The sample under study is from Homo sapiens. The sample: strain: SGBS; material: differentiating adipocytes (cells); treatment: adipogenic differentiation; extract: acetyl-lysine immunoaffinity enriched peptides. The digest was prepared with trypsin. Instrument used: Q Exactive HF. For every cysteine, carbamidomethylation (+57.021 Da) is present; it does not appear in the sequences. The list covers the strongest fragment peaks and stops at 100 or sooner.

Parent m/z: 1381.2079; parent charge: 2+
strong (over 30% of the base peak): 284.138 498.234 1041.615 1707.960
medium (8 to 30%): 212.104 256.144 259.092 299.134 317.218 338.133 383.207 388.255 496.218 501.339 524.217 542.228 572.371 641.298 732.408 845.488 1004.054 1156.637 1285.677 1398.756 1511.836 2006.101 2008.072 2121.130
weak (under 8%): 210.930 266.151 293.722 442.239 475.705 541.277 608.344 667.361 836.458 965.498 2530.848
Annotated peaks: y2 317.218, y3 388.255, y4 501.339, y5 572.371, y6 732.408, y7 845.488, y9 1041.615, y10 1156.637, y11 1285.677, y12 1398.756, y13 1511.836, y15 1707.960, y18 2006.101, y19 2121.130, b2 259.092, b4 542.228, b5 641.298, b3-H2O 338.133, b4-H2O 524.217, PN internal 212.104, PW-CO internal 256.144, PW internal 284.138, PNS internal 299.134, PWV internal 383.207, PWVD internal 498.234, PVLCA internal 541.277, PVLLED internal 667.361
Possible identities:
* EEPWVDPNSPVLLEDPVLCALAK(ac)K, probability 0.99
Mods: acetylation on K23; Monoisotopic mass: 2760.4044 Da; Error: -1.1 ppm; Share of listed intensity explained: 86%; Cleavages seen: 16 of 23; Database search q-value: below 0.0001; Precursor neutral mass: 2760.401 Da